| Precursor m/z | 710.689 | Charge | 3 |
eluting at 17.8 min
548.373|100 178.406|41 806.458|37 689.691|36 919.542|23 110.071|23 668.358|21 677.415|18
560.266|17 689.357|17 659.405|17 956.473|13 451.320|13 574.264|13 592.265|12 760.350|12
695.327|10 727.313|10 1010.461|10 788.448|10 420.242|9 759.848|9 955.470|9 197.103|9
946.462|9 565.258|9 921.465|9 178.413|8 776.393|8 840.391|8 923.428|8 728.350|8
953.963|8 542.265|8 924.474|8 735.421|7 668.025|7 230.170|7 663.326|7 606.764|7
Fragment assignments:
y2	548.373
y4	806.458
precursor-CH4SO^3 M+1	689.691
y5	919.542
imm(H)	110.071
y3	677.415
precursor-CH4SO^3	689.357
y3-H2O	659.405
y1	451.320
b3	727.313
b6-CH4SO	1010.461
y4-H2O	788.448
b1	420.242
b4-CH4SO	776.393
b4	840.391
b5-CH4SO	923.428
Sequence: (tmtpro)-DC(cam)M(ox)LM(ox)SHLEEPK(tmtpro), confident
Modified residues: a TMTpro tag on the N-terminus, carbamidomethylation on C2, oxidation on M3, oxidation on M5 and a TMTpro tag on K12; Molecular formula: C77[13C]14H150N18[15N]4O29S3; Theoretical neutral mass: 2129.0452 Da; Explained intensity: 56%; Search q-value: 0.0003; Protein match: Importin-11 (IPO11, Q9UI26); Order not fixed by the main ion series: C2-M3, M5-H7

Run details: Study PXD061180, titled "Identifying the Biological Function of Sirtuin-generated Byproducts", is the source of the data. The origin of the sample is Homo sapiens. Sample details: strain: HCT116; material: cell lysate; extract: soluble fraction after 48-58 °C heat gradient; multiplexed treatments: water control, O-acetyl-ADP-ribose, ADP-ribose, nicotinamide, NAD, AMP (1 mM each). Proteins were subjected to digestion with trypsin. Instrument and fragmentation method: Orbitrap Fusion Lumos, HCD.